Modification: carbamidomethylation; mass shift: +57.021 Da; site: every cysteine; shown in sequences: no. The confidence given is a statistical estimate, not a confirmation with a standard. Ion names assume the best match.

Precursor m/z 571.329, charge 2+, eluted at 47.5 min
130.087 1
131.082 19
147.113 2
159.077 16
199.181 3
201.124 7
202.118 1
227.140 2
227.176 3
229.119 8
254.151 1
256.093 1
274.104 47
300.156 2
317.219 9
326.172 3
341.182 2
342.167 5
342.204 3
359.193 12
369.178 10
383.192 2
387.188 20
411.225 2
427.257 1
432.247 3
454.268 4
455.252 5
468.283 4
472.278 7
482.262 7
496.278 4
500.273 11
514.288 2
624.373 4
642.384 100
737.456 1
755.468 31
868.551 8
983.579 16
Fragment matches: 147.113 y1 +K, 317.219 y3 +GL, 432.247 y4 +D, 642.384 y6 +PL, 755.468 y7 +L, 868.551 y8 +L, 983.579 y9 +D, 159.077 b2 +SA, 274.104 b3 +D, 387.188 b4 +L, 500.273 b5 +L, 130.087 y1-NH3, 624.373 y6-H2O, 737.456 y7-H2O, 256.093 b3-H2O, 369.178 b4-H2O, 482.262 b5-H2O, 131.082 a2, 359.193 a4, 472.278 a5, 199.181 int. LL-CO, 201.124 int. DL-CO, 227.176 int. LL, 229.119 int. DL, 300.156 int. ADL, 326.172 int. PLD, 342.204 int. DLL, 383.192 int. PLDG, 496.278 int. PLDGL
Peptide: SADLLPLDGLK (0.99)
Share of listed intensity explained: 92%
Backbone bonds with an ion: 7 of 10
Organism: Homo sapiens
Precursor neutral mass: 1140.643 Da
Order not shown by the fragments: S1-A2, P6-L7, G9-L10

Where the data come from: Taxonomy: Homo sapiens. Fragmentation | HCD.